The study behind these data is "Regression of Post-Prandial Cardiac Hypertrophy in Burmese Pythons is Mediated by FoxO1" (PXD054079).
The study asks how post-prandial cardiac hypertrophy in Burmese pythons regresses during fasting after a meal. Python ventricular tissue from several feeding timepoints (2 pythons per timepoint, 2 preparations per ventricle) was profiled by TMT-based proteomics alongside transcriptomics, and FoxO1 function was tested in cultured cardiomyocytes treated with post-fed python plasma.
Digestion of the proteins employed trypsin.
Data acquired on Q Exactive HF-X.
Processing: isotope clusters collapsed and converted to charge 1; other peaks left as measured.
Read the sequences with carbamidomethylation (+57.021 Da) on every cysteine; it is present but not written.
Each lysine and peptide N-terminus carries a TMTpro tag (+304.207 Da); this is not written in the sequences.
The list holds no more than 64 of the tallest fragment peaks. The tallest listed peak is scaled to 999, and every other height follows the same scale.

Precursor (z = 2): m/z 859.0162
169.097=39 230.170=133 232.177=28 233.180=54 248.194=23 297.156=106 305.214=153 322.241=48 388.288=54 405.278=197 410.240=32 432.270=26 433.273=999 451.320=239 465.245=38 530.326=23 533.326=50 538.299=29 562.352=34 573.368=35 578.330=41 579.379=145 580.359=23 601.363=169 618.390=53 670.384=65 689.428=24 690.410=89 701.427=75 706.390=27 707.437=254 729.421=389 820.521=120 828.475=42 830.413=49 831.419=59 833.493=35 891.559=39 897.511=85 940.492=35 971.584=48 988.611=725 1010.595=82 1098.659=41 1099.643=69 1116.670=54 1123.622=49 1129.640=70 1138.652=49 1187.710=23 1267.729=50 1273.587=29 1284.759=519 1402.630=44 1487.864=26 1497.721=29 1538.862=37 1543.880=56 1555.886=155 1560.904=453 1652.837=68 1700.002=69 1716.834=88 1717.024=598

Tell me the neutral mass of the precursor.
M = (m/z − 1.00728) × 2 = 1716.018 Da.

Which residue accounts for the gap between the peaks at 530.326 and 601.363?
Spacing 71.037 -> alanine (A), residue mass 71.037.

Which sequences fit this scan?
QPAQPAIQQK, probability 0.99

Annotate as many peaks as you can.
169.097 is PA internal, 297.156 is PAQ internal, 305.214 is whole tag, 405.278 is a1, 410.240 is QPAI internal, 433.273 is b1, 451.320 is y1, 465.245 is PAQPA internal, 530.326 is b2, 538.299 is PAIQQ internal, 562.352 is y2-NH3, 573.368 is a3, 578.330 is PAQPAI internal, 579.379 is y2, 601.363 is b3, 689.428 is y3-H2O, 690.410 is y3-NH3, 701.427 is a4, 707.437 is y3, 729.421 is b4, 820.521 is y4, 891.559 is y5, 897.511 is b6, 971.584 is y6-NH3, 988.611 is y6, 1010.595 is b7, 1099.643 is y7-NH3, 1116.670 is y7, 1138.652 is b8, 1187.710 is y8, 1267.729 is y9-NH3, 1284.759 is y9, 1717.024 is parent

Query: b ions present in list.
b1, b2, b3, b4, b6, b7 and b8.

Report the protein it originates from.
Nucleolar and coiled-body phosphoprotein 1 isoform X1 (LOC103051274, A0A9F5IX67), residues 714 to 723.

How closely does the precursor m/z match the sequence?
m/z (calc) = 859.0163; error = -0.1 ppm.